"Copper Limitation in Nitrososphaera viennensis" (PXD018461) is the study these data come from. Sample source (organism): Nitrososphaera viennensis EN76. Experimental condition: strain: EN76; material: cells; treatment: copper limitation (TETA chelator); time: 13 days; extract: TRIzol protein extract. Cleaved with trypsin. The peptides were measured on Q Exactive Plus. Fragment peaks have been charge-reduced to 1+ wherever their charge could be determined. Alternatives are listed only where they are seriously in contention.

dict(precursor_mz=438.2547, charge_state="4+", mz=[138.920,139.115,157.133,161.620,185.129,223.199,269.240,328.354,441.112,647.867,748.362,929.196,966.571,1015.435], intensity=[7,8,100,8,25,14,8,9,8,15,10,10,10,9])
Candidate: ALLASGASIHEINAVRK
Probability: 0.60
Runners-up: anything else (0.40)
Precursor neutral mass: 1748.990 Da
Peak assignments: 647.867 [y12^2] | 185.129 [b2] | 157.133 [a2]